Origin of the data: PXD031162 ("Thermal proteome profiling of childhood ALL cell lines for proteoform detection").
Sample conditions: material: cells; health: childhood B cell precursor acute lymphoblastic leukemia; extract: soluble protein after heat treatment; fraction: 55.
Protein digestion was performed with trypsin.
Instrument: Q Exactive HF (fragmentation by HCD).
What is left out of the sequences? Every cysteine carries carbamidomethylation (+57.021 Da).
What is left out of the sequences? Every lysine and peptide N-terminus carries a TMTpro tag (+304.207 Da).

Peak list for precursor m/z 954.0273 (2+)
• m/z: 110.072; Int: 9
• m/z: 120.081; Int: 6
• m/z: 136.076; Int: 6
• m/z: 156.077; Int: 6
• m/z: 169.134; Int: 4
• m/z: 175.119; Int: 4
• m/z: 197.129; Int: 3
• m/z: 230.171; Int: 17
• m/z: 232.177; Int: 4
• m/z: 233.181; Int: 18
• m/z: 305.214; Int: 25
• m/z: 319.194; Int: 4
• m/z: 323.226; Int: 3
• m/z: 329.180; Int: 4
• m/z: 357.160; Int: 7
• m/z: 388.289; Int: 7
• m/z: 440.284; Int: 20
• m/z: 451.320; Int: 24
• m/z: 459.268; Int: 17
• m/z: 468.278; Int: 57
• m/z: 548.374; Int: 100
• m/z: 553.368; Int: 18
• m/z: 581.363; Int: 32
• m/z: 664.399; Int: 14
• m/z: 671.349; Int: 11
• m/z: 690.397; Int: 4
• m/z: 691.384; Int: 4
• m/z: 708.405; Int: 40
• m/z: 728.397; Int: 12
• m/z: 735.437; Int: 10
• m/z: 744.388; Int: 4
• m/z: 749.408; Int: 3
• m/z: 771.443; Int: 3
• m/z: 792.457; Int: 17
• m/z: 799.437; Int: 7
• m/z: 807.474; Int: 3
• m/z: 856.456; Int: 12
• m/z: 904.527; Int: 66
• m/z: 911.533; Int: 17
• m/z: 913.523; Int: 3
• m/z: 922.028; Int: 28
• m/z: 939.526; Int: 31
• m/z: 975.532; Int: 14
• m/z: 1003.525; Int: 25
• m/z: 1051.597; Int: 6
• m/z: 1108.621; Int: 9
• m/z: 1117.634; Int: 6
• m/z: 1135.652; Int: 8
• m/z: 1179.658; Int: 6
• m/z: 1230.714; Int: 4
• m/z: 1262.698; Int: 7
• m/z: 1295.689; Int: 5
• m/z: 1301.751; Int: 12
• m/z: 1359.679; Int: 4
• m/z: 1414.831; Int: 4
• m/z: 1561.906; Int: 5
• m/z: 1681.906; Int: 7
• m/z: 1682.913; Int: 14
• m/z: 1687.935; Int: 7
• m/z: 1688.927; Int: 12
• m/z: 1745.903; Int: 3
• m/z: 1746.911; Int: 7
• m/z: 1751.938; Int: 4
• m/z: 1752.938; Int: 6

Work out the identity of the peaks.
548.37 [y2] | 904.53 [y5] | 468.28 [b1] | 708.41 [y3] | 581.36 [b2] | 939.53 [b6-CH4SO] | 922.03 [prec-CH4SO²⁺] | 305.21 [tag ion] | 1003.53 [b6] | 451.32 [y1] | 440.28 [a1] | 553.37 [a2] | 792.46 [b5-CH4SO] | 664.40 [b3-CH4SO] | 975.53 [a6] | 856.46 [b5] | 728.40 [b3] | 735.44 [b4-CH4SO] | 1108.62 [y7] | 1135.65 [b8-CH4SO] | 799.44 [b4] | 357.16 [internal PVC] | 1262.70 [y9-CH4SO] | 1179.66 [y8] | 120.08 [F immonium] | 136.08 [Y immonium] | 1051.60 [y6] | 169.13 [internal PV-CO] | 1359.68 [b9] | 690.40 [y3-H2O] | 691.38 [y3-NH3] | 807.47 [y4] | 197.13 [internal PV] | 771.44 [a4]

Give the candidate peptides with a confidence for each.
YIM[Oxidation]AGFPVCPK
Posterior probability: 0.99
Other contenders: none close